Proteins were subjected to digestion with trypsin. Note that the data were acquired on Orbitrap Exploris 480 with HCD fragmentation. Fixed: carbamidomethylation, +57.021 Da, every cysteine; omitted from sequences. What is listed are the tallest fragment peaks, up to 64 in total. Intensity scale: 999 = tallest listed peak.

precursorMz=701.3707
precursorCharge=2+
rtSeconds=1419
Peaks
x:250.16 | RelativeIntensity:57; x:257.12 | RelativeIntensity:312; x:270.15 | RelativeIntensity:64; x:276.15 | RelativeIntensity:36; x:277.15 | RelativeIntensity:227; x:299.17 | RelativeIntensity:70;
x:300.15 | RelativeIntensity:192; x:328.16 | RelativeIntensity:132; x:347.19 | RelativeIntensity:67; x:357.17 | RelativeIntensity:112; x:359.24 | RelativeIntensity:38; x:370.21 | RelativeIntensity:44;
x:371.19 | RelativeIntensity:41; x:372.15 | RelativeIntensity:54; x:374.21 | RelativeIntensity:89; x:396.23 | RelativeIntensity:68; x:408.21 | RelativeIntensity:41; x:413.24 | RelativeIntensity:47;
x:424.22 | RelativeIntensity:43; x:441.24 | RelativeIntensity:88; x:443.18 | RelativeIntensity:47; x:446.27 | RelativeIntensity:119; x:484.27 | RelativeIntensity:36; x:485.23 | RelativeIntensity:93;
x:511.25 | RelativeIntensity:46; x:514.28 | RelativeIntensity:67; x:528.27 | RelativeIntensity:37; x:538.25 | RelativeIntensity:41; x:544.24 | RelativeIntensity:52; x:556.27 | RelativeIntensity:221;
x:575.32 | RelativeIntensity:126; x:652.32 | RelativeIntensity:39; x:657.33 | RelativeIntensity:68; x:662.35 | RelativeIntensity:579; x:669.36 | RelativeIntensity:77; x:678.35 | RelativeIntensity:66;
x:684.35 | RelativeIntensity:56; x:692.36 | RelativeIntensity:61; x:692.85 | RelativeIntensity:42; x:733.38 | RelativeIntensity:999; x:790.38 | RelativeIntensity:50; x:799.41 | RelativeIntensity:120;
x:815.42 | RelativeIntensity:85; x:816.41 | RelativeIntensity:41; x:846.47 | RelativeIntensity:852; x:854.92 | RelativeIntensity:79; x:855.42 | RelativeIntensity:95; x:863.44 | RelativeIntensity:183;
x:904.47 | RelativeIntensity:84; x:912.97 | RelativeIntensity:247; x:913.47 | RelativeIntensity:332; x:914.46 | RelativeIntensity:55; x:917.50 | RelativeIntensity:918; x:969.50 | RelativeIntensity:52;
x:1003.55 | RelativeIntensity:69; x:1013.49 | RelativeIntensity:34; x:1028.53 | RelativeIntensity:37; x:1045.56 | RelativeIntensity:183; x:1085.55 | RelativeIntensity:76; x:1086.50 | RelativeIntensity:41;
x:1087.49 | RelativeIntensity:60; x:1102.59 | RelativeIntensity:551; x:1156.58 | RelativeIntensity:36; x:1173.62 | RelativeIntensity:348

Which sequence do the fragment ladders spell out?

Precursor (2+) at m/z 701.3707: neutral mass 1400.727 Da.

Here is the y series, read from the C-terminus and starting from water plus a proton (19.018):
y ion 359.24: +340.22 = a stretch that the mass alone does not identify
y ion 446.27: +87.03 = S
y ion 575.32: +129.05 = E
y ion 662.35: +87.03 = S
y ion 733.38: +71.03 = A
y ion 846.47: +113.09 = L/I
y ion 917.50: +71.03 = A
y ion 1045.56: +128.06 = Q
y ion 1102.59: +57.03 = G
y ion 1173.62: +71.03 = A
What remains between the final y ion and the whole peptide (MH+)? 228.11 = possibly D + L/I, or E + V

The b-ion series, read from the N-terminus, with a start of 1.007 (one proton):
b ion 300.15: +299.14 = a stretch that the mass alone does not identify
b ion 357.17: +57.02 = G
b ion 485.23: +128.06 = Q
b ion 556.27: +71.04 = A
b ion 669.36: +113.09 = L/I
b ion 1156.58: +487.22 = a stretch that the mass alone does not identify
Last b ion to MH+ minus water: 227.14 = possibly A + R, or K + V, or L/I + N, or Q + V

Joining the ladders at b 1156.58 and y 359.24: 113.08 = L/I

These singly charged ions give only part of the sequence: (228.11 Da)AGQALASESL(227.14 Da). L = Leu or Ile.

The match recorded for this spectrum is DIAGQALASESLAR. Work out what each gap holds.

DI weighs 228.111, for the gap of 228.11.
AR weighs 227.138, for the gap of 227.14.
Its calculated mass is 1400.726 Da, and the precursor gives 1400.727.

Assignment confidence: very high
Ions assigned: 733.38 (y7); 917.50 (y9); 846.47 (y8); 662.35 (y6); 1102.59 (y11); 1173.62 (y12); 257.12 (internal-AGQ); 556.27 (b6); 300.15 (b3); 1045.56 (y10); 328.16 (internal-AGQA); 575.32 (y5); 446.27 (y4); 357.17 (b4); 485.23 (b5); 669.36 (b7); 1085.55 (y11-NH3); 514.28 (y10-H2O 2+); 692.36 (p-H2O 2+); 652.32 (b7-NH3); 359.24 (y3); 528.27 (a6); 1028.53 (y10-NH3); 1156.58 (b12)